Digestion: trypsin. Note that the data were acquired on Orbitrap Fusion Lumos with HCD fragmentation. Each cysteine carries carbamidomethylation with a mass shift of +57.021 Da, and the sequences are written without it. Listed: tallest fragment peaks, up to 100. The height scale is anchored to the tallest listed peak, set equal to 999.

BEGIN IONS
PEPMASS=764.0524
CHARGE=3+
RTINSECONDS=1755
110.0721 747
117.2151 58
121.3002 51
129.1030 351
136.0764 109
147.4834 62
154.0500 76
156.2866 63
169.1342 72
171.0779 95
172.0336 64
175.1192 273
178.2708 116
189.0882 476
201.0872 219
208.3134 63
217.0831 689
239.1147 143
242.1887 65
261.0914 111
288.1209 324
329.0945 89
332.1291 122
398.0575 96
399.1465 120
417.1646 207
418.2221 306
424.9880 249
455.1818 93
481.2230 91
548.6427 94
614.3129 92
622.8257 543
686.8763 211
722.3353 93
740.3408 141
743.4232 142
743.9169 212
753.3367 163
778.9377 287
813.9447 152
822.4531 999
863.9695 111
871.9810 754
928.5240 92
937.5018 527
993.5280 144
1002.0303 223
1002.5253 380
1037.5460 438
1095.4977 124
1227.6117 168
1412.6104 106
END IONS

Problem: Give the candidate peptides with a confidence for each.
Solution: SEAEMVSAIKPPREEFLNSR - 0.99

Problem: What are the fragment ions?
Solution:
822.4531 y14^2
871.9810 y15^2
217.0831 b2
622.8257 y10^2
937.5018 y16^2
189.0882 a2
1037.5460 y18^2
1002.5253 y17^2 13C
288.1209 b3
778.9377 y13^2
175.1192 y1
1002.0303 y17^2
201.0872 internal EA
686.8763 y11^2
417.1646 b4
1227.6117 y10-17
813.9447 y14-17^2
743.4232 y12^2
332.1291 internal AEM
261.0914 internal EM
614.3129 y10-17^2
242.1887 internal IK